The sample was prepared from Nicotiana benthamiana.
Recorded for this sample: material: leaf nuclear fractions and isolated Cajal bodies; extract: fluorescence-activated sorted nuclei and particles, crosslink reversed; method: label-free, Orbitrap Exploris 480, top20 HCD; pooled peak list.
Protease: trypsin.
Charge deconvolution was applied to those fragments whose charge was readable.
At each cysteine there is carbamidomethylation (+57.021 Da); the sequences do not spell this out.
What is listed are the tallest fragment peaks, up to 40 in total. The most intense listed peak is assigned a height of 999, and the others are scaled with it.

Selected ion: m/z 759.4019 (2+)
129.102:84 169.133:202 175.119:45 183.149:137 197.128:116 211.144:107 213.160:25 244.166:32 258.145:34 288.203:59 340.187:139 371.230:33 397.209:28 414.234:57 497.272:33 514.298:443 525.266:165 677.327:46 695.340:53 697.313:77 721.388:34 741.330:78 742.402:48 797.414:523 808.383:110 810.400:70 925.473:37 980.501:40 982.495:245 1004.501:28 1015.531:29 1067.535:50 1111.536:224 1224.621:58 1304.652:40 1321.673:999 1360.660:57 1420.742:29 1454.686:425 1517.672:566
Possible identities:
* PVPLEGQPADPELR (prob. 0.99)
PTMs: none | Monoisotopic mass: 1516.7886 Da | Mass error: +0.5 ppm | Explained intensity: 66% | Bonds covered: 10 of 13 | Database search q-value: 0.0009
Labelled peaks:
  1321.673 y12
  797.414 y7
  514.298 y4
  982.495 y9
  1111.536 y10
  169.133 a2
  525.266 int(PLEGQ)
  340.187 int(PLE)
  183.149 int(PL-CO)
  197.128 b2
  211.144 int(PL)
  288.203 y2
  1224.621 y11
  175.119 y1
  1304.652 y12-NH3
  925.473 y8
  721.388 b7
  497.272 y4-NH3
  1420.742 y13
  1004.501 b10
  397.209 int(PLEG)